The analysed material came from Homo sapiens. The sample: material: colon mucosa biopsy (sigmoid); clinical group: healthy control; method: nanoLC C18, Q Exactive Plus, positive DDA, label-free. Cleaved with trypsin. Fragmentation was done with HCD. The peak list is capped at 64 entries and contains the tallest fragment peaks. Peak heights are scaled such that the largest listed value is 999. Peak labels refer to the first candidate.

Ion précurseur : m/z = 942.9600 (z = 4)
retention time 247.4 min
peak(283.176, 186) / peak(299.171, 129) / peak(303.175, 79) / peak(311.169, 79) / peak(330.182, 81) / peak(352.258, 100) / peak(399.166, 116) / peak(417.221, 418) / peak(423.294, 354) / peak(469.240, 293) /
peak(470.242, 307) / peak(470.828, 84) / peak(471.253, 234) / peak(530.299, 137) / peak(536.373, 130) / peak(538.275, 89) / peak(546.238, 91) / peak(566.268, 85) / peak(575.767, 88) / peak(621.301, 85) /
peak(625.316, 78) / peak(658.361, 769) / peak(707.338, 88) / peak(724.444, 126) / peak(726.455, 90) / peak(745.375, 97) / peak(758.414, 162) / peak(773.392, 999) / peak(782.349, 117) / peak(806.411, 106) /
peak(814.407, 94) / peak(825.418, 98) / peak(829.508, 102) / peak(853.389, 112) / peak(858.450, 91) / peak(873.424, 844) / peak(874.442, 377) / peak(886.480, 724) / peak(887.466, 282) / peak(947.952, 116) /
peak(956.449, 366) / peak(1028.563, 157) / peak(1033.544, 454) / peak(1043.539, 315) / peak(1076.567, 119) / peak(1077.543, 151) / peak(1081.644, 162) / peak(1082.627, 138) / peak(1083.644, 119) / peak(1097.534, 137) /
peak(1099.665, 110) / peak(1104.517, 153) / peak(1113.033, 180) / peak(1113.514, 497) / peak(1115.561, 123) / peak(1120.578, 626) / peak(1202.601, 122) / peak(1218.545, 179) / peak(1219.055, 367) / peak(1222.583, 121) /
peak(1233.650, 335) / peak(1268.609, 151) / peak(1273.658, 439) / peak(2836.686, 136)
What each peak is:
y2: 303.175
internal PGGV: 311.169
internal WPD: 399.166
y3: 417.221
y4: 530.299
a4: 538.275
b4: 566.268
y5: 658.361
y6: 773.392
y7: 886.480
b15 2+: 956.449
y8: 1033.544
b18-NH3 2+: 1104.517
y9: 1120.578
b21 2+: 1218.545
b21 2+ 13C: 1219.055
y10: 1233.650
Best match: EIWHYQYLSWPDHGVPSEPGGVLSFLDQINQR isolated at M+1
Reliability: 75%
Competing matches: EIWHYQ[Deamidated]YLSWPDHGVPSEPGGVLSFLDQINQR - 15%
From protein: Tyrosine-protein phosphatase non-receptor type 6 (PTPN6, P29350) | Organism: Homo sapiens | Neutral mass: 3767.811 Da (M+1 peak)